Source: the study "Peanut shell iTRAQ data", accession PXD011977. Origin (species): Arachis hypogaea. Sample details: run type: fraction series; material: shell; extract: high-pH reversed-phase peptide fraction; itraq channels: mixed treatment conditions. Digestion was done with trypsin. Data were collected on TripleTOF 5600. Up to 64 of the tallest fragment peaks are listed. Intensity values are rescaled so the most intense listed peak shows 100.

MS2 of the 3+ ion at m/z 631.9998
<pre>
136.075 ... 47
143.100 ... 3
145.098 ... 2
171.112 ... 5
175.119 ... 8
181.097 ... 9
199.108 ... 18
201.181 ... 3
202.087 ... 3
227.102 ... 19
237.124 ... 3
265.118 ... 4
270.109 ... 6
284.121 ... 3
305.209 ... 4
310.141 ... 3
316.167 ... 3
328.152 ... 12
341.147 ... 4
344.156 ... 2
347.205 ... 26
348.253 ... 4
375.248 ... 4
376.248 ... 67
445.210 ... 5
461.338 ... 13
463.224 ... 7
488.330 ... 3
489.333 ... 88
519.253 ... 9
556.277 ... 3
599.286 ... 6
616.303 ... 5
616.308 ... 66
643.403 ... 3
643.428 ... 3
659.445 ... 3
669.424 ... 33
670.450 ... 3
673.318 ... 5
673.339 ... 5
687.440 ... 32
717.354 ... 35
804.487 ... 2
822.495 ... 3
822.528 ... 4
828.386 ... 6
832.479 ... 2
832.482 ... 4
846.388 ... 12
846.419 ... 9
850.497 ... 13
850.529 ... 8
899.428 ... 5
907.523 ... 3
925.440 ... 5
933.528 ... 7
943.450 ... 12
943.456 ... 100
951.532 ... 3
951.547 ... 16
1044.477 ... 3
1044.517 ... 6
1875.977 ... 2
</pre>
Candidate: [iTRAQ8plex]-ALPTYTPETPGDATR (prob. 0.99)
Modified residues: an iTRAQ 8-plex tag on the N-terminus | Calculated mass: 1892.9787 Da | Matched intensity: 67% | Precursor neutral mass: 1892.978 Da | Residues whose order the peaks leave open: P3-T4, G11-D12, A13-T14
Marked peaks: {"136.075": "imm. Y", "171.112": "int(PT-CO)", "175.119": "y1+", "181.097": "int(PT-H2O)", "199.108": "int(PT)", "227.102": "int(PE)", "237.124": "int(TY-CO)", "265.118": "int(TY)", "270.109": "int(PGD)", "310.141": "int(TPE-H2O)", "328.152": "int(TPE)", "341.147": "int(PGDA)", "347.205": "y3+", "348.253": "a1+", "376.248": "b1+", "445.210": "y4-NH3+", "461.338": "a2+", "463.224": "y9-H2O++", "489.333": "b2+", "519.253": "y5+", "599.286": "y6-NH3+", "616.303": "y6+", "669.424": "b4-H2O+", "687.440": "b4+", "717.354": "y7+", "828.386": "y8-H2O+", "832.482": "b5-H2O+", "846.388": "y8+", "850.497": "b5+", "925.440": "y9-H2O+", "933.528": "b6-H2O+", "943.450": "y9+", "951.547": "b6+", "1044.477": "y10+"}